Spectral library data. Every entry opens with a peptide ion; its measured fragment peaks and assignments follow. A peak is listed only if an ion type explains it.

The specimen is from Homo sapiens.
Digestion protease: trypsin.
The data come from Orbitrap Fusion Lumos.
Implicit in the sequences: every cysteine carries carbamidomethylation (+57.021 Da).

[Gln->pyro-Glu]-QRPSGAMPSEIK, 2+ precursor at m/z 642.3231
129.102 : 68 = y1-18
130.086 : 32 = y1-17
147.112 : 52 = y1
242.187 : 9 = y2-18
260.197 : 46 = y2
268.140 : 22 = b2
296.125 : 7 = int(PSE-18)
314.136 : 8 = int(PSE)
552.284 : 7 = a6
573.328 : 12 = y5
580.280 : 13 = b6
633.327 : 8 = p-18^2
683.327 : 11 = a7
711.322 : 48 = b7
877.390 : 7 = b9-18
895.403 : 13 = b9
996.460 : 23 = a10
1006.449 : 8 = b10-18
1016.500 : 11 = y10
1024.455 : 100 = b10
Estimated confidence: 99%

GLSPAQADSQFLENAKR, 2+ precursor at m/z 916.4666
157.097 : 8 = int(SP-28)
169.095 : 7 = int(PA)
171.112 : 11 = b2
175.118 : 42 = y1
185.091 : 8 = int(SP)
200.101 : 10 = int(AQ)
240.132 : 8 = b3-18
256.130 : 10 = int(SPA)
258.143 : 14 = b3
297.155 : 29 = int(PAQ)
368.192 : 7 = int(PAQA)
374.249 : 11 = y3
483.219 : 20 = int(PAQAD)
488.294 : 23 = y4
617.333 : 20 = y5
695.340 : 20 = y12-17^2
703.853 : 10 = y12^2
730.417 : 20 = y6
779.387 : 16 = y14-17^2
787.894 : 65 = y14^2
831.418 : 18 = y15^2
831.916 : 22 = y15^2 iso1
877.487 : 29 = y7
1005.537 : 23 = y8
1092.570 : 76 = y9
1207.599 : 74 = y10
1261.624 : 9 = y11-17
1278.637 : 100 = y11
1389.660 : 13 = y12-17
1406.690 : 40 = y12
1477.727 : 18 = y13
1512.691 : 9 = b15-17
1574.788 : 21 = y14
Estimated confidence: 99%

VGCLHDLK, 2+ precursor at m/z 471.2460
110.071 : 43 = imm H
129.102 : 88 = a2
130.086 : 18 = y1-17
133.043 : 26 = imm C(cam)
147.112 : 59 = y1
157.097 : 21 = b2
253.094 : 17 = int(HD)
260.196 : 51 = y2
317.125 : 16 = b3
366.178 : 20 = int(LHD)
375.224 : 15 = y3
384.197 : 14 = y6-18^2
393.200 : 16 = y6^2
421.716 : 25 = y7^2
512.282 : 41 = y4
625.365 : 21 = y5
682.303 : 44 = b6
785.399 : 22 = y6
842.415 : 100 = y7
Estimated confidence: 99%